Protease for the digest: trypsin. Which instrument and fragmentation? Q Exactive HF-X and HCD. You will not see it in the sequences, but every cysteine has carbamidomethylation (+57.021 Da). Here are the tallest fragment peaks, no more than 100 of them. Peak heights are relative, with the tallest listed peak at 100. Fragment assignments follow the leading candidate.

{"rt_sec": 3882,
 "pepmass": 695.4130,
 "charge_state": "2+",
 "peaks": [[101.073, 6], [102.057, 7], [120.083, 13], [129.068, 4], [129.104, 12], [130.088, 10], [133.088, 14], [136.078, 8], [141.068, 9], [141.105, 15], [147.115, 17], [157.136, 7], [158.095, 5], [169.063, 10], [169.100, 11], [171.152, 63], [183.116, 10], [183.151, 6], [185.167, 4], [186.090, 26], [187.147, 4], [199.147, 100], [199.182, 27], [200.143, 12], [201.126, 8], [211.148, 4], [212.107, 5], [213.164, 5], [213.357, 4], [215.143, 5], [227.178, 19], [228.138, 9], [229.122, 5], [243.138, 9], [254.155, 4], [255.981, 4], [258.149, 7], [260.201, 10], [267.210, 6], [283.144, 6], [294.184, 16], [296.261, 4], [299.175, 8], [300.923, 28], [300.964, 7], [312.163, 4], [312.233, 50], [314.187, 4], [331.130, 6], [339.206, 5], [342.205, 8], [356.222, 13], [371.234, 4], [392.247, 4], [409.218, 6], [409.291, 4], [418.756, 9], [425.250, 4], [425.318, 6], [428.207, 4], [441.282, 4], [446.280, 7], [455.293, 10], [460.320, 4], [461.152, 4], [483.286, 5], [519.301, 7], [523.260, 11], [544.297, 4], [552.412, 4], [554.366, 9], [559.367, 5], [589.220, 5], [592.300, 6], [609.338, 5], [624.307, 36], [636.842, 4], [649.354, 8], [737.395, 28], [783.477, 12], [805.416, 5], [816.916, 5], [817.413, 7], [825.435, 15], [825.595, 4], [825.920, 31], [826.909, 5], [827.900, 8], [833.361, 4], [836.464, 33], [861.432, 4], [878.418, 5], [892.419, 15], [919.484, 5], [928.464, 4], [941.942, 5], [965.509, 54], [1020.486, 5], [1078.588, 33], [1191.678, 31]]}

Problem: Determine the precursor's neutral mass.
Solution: Using (m/z − 1.00728) × 2, the mass is 1388.811 Da.

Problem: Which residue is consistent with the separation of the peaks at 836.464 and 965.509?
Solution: With a residue mass of 129.043, glutamate (E) matches the gap of 129.045.

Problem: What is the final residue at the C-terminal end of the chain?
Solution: Lysine, written K.

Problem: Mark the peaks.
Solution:
147.115,y1
294.184,y2
409.218,y3
523.260,y4
624.307,y5
737.395,y6
836.464,y7
965.509,y8
1078.588,y9
1191.678,y10
199.147,b2
312.233,b3
425.318,b4
554.366,b5
129.104,y1-H2O
130.088,y1-NH3
171.152,a2
185.167,internal VL-CO
187.147,internal IT-CO
199.182,internal LL-CO
201.126,internal EV-CO
213.164,internal VL
215.143,internal IT
227.178,internal LL
229.122,internal EV
243.138,internal LE
331.130,internal TND
342.205,internal LEV
356.222,internal LLE
455.293,internal VLLE
102.057,imm. E
120.083,imm. F

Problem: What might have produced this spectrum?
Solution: VVLLEVITNDFK (99%)

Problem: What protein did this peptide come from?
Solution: DUF2087 domain-containing protein (CNY62_11895, A0A1D2LHE1, Brochothrix thermosphacta), residues 31 to 42; the same sequence is also encoded elsewhere (other genes: 1).

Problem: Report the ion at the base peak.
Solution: m/z 199.147, ion b2, the first 2 residues (VV), charge 1+.

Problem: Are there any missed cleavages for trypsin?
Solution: Missed sites: 0.